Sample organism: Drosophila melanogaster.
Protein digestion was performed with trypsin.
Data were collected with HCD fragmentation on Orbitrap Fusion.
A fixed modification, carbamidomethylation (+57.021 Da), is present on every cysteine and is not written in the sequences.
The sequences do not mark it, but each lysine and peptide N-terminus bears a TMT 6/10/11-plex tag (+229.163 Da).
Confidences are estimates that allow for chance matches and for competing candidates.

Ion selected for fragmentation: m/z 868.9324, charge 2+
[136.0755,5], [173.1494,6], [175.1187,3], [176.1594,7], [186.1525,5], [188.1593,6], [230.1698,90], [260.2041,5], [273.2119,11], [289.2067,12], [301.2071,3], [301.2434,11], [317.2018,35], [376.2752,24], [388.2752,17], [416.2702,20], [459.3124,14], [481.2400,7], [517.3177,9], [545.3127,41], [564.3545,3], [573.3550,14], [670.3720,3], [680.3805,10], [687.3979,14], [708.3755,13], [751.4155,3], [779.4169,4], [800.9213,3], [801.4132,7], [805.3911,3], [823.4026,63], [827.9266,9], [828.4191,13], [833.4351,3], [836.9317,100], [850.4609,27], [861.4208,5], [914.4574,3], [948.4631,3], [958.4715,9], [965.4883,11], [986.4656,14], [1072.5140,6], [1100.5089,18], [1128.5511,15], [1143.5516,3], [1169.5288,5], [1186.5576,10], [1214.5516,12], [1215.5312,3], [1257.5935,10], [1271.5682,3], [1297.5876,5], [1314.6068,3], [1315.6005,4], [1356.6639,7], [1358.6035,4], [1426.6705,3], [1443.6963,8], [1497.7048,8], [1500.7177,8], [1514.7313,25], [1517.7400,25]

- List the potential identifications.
  SVEYDYNNM[Oxidation]K, very strong, 99%

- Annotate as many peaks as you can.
  136.0755 immonium Y; 230.1698 intact tag; 289.2067 a1; 317.2018 b1; 376.2752 y1; 388.2752 a2; 416.2702 b2; 459.3124 y2-64; 517.3177 a3; 545.3127 b3; 573.3550 y3-64; 680.3805 a4; 687.3979 y4-64; 708.3755 b4; 805.3911 b5-18; 823.4026 b5; 836.9317 parent-64(2+); 850.4609 y5-64; 914.4574 y5; 958.4715 a6; 965.4883 y6-64; 986.4656 b6; 1072.5140 a7; 1100.5089 b7; 1128.5511 y7-64; 1186.5576 a8; 1214.5516 b8; 1257.5935 y8-64; 1297.5876 b9-64; 1356.6639 y9-64

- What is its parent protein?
  RE15579p (tyn, Q8MS37), residues 173 to 182 (not unique: other genes encoding it, 1).